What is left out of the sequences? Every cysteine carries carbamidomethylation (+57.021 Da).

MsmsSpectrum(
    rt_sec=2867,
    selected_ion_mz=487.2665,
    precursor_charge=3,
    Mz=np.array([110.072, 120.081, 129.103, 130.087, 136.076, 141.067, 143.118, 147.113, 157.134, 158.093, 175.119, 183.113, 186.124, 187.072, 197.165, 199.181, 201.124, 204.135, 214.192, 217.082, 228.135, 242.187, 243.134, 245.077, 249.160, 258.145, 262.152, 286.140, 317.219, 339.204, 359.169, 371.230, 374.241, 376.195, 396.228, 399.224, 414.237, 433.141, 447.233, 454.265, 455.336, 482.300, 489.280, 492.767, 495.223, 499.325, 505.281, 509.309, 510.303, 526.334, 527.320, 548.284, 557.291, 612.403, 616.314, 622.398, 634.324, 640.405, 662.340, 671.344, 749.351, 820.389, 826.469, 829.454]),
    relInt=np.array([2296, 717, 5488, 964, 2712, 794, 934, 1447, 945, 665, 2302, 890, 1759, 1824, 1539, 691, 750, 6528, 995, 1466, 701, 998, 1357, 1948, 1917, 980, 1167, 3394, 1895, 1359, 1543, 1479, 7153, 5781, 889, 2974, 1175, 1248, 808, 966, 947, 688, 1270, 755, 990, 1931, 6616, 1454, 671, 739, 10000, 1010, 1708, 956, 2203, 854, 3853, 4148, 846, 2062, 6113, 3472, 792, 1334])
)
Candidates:
1) KLN(deam)GILADEMGLGK 0.99
Chemical formula: C63H110N16O21S; Precursor error: +1.7 ppm; Share of listed intensity explained: 65%; Cleavages seen: 11 of 13; Protein's organism: Homo sapiens; Residues whose order the peaks leave open: K1-L2, N3-G4
Matched peaks:
| m/z | ion |
|---|---|
| 527.320 | b5 |
| 374.241 | y4 |
| 505.281 | y5 |
| 204.135 | y2 |
| 749.351 | y7 |
| 129.103 | y1-H2O |
| 640.405 | b6 |
| 634.324 | y6 |
| 820.389 | y8 |
| 286.140 | int(LN(deam)G) |
| 399.224 | int(LN(deam)GI) |
| 616.314 | y6-H2O |
| 245.077 | int(DE) |
| 499.325 | a5 |
| 317.219 | y3 |
| 187.072 | int(AD) |
| 186.124 | y2-H2O |
| 217.082 | int(DE-CO) |
| 509.309 | b5-H2O |
| 147.113 | y1 |
| 339.204 | b3-H2O |
| 433.141 | int(DEMG) |
| 414.237 | b4 |
| 242.187 | b2 |
| 214.192 | a2 |
| 130.087 | y1-NH3 |
| 396.228 | b4-H2O |
| 622.398 | b6-H2O |
| 826.469 | b8 |
| 228.135 | int(GLG) |

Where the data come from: Sample from Homo sapiens. Protein digestion was performed with trypsin. Fragmentation technique: HCD.